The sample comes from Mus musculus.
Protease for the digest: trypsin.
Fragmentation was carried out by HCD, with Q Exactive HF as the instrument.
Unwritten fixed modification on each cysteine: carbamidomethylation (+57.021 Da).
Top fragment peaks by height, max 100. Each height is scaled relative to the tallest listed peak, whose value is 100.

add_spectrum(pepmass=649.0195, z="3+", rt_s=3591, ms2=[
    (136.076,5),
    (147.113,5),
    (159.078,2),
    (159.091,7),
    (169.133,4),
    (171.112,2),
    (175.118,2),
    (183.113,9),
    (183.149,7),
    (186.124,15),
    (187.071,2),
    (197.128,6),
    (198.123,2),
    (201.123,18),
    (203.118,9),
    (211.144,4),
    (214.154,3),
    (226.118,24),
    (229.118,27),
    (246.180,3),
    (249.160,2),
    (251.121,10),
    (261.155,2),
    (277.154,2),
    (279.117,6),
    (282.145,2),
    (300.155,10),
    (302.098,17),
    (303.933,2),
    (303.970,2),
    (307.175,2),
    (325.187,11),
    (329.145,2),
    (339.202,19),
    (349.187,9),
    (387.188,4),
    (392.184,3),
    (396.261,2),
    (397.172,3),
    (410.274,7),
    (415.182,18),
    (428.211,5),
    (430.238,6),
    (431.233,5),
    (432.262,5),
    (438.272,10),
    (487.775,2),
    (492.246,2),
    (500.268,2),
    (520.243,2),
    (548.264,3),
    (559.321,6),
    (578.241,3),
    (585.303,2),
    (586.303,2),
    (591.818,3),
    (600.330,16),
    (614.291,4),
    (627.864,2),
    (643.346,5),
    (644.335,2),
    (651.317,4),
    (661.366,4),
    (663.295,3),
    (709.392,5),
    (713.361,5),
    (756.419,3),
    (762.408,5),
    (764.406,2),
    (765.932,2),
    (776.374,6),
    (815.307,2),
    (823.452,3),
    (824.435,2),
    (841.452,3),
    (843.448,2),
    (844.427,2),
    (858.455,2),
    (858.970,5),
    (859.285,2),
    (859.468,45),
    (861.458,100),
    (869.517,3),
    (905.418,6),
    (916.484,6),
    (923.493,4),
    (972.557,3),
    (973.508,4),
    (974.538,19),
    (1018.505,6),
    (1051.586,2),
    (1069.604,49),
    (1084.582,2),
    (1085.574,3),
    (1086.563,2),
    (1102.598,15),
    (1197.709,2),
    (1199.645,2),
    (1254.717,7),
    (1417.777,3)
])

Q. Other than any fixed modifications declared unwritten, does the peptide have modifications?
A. No, there is none to report.

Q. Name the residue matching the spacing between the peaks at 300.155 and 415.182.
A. Gap of 115.027 observed, consistent with residue mass 115.027 for aspartate (D).

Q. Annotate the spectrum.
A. y1 +K (147.113) | y2 +V (246.180) | y3 +W (432.262) | y5 +TQ (661.366) | y6 +T (762.408) | y7 +P (859.468) | y7^2+ (430.238) | y8 +I (972.557) | y9 +P (1069.604) | y10 +K (1197.709) | y11 +G (1254.717) | y11^2+ (627.864) | y12 +Y (1417.777) | y12^2+ (709.392) | y13^2+ +I (765.932) | y14^2+ +D (823.452) | y15^2+ +A (858.970) | y16^2+ +D (916.484) | b2 +ID (229.118) | b3 +A (300.155) | b4 +D (415.182) | b9 (973.508) | y5-NH3 (644.335) | y7-H2O (841.452) | y9-H2O (1051.586) | b3-H2O (282.145) | b4-H2O (397.172) | a2 (201.123) | a4 (387.188) | p-NH3^3+ (643.346) | int(DAD) (302.098) | int(YGK) (349.187) | int(DIY) (392.184) | int(GKPI) (396.261) | int(PTTQ) (428.211) | int(PTTQW) (614.291) | int(PTTQWV) (713.361) | immonium Y (136.076) | immonium W (159.091)

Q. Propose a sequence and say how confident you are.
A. IDADIYGKPIPTTQWVK
Estimated probability: 99%
Other possibilities: none
Probably mixed in: VPQLPITNFNR, charge 2, m/z 649.86; its peaks: y1 (175.118) | b2 (197.128) | b3 (325.187) | b4 (438.272) | y5 (651.317) | y6 (764.406) | y7 (861.458) | y8 (974.538) | y9 (1102.598)